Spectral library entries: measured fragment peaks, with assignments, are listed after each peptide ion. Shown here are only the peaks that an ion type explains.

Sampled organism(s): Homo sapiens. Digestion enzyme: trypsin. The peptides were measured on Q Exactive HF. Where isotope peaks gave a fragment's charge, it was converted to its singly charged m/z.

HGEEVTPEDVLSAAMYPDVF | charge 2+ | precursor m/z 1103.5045
(1729.7728,179)(b16)  (1701.7802,68)(a16)  (1566.7109,213)(b15)  (1548.6898,44)(b15-H2O)  (1435.6693,302)(b14)
(1417.6534,46)(b14-H2O)  (1364.6338,137)(b13)  (1346.6224,209)(b13-H2O)  (1293.5983,132)(b12)  (1275.5853,345)(b12-H2O)
(1206.5637,327)(b11)  (1188.5554,46)(b11-H2O)  (1178.5710,33)(a11)  (1093.4799,821)(b10)  (1075.4725,118)(b10-H2O)
(1065.4845,85)(a10)  (994.4116,723)(b9)  (976.3979,63)(b9-H2O)  (879.3854,73)(b8)  (653.2887,549)(b6)
(640.3003,156)(y5)  (635.2786,242)(b6-H2O)  (552.2409,238)(b5)  (524.2444,88)(a5)  (477.2343,442)(y4)
(475.2191,85)(int. YPDV)  (459.2211,48)(y4-H2O)  (453.1721,118)(b4)  (443.1786,40)(int. TPED)  (441.1979,91)(int. PEDV)
(435.1601,30)(b4-H2O)  (376.1499,179)(int. YPD)  (342.1301,193)(int. PED)  (324.1288,55)(b3)  (312.1551,595)(int. PDV)
(306.1196,41)(b3-H2O)  (265.1527,191)(y2)  (230.1135,45)(int. SAA)  (215.1031,78)(int. DV)  (213.0869,999)(int. PD)
(195.0881,57)(b2)  (187.1077,78)(int. DV-CO)  (185.0921,140)(int. PD-CO)  (166.0862,42)(y1)
Confidence: 0.99

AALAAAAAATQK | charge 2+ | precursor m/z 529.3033
(802.4412,742)(y9)  (731.4108,622)(y8)  (660.3695,799)(y7)  (589.3294,462)(y6)  (518.2927,341)(y5)
(500.2785,132)(y5-H2O)  (447.2609,165)(y4)  (398.2439,197)(b5)  (376.2190,337)(y3)  (327.2034,284)(b4)
(285.1557,433)(int. AAAA)  (275.1699,149)(y2)  (258.1421,152)(y2-NH3)  (256.1638,999)(b3)  (230.1145,144)(int. TQ)
(214.1187,480)(int. AAA)  (185.1285,358)(int. AL)  (157.1337,266)(int. AL-CO)  (147.1132,446)(y1)
Confidence: 0.99